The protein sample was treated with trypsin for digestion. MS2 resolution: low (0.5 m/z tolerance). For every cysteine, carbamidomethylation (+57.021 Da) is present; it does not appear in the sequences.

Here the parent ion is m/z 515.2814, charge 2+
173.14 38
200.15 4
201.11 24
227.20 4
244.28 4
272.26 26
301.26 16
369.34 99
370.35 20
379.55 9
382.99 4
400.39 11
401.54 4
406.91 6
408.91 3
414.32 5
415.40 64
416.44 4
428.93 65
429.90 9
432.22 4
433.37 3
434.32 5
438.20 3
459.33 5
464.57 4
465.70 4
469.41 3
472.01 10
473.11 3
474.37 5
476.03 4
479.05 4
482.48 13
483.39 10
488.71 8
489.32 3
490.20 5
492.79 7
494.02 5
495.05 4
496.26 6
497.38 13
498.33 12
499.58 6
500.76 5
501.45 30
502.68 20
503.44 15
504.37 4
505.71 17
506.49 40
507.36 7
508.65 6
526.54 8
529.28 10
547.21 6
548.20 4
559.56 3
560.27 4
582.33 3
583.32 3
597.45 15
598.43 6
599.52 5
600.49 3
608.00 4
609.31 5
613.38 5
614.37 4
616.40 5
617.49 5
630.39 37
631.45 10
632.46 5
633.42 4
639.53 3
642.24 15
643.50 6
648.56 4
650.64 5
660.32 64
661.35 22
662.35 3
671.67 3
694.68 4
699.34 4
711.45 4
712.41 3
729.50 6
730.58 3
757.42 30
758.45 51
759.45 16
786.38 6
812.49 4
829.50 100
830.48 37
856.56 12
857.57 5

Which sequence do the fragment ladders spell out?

The precursor is at m/z 515.2814, its charge is 2+, and its neutral mass is 1028.548 Da.

We read the y series from the C-terminus, starting from water plus a proton (19.018):
y? 301.26: +282.24 = an unread stretch
y? 414.32: +113.06 = L/I
y? 501.45: +87.13 = S
y? 630.39: +128.94 = E
y? 758.45: +128.06 = K/Q
y? 829.50: +71.05 = A
What remains between the final y ion and the whole peptide (MH+)? 200.06 = a mass that would fit A + E, or L/I + S, or T + V

b series, read from the N-terminus, beginning at a proton (1.007):
b2 201.11: +200.10 = a mass that would fit A + E, or L/I + S, or T + V
b3 272.26: +71.15 = A
b4 400.39: +128.13 = K/Q
b5 529.28: +128.89 = E
b6 616.40: +87.12 = S
b7 729.50: +113.10 = L/I
b8 786.38: +56.88 = G
Taking water and the last b ion from MH+ leaves 225.16 = a mass that would fit K/Q + P

Partial sequence: [gap 200.10]A(K/Q)ESLG[gap 225.16]. Mass does not tell L from I, so L stands for either.

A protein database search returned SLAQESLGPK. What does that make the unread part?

SL accounts for the 200.10 gap (calc. 200.116).
PK accounts for the 225.16 gap (calc. 225.148).
Its calculated mass is 1028.550 Da, and the precursor gives 1028.548.

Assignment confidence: 0.99
Fragment assignments: 173.14 = a2; 201.11 = b2; 227.20 = y2-NH3; 272.26 = b3; 301.26 = y3; 400.39 = b4; 401.54 = b4 13C; 414.32 = y4; 415.40 = y8++; 472.01 = y9++; 501.45 = y5; 506.49 = prec-H2O++; 529.28 = b5; 613.38 = y6-NH3; 616.40 = b6; 630.39 = y6; 631.45 = y6 13C; 711.45 = b7-H2O; 729.50 = b7; 730.58 = b7 13C; 758.45 = y7; 759.45 = y7 13C; 786.38 = b8; 812.49 = y8-NH3; 829.50 = y8; 830.48 = y8 13C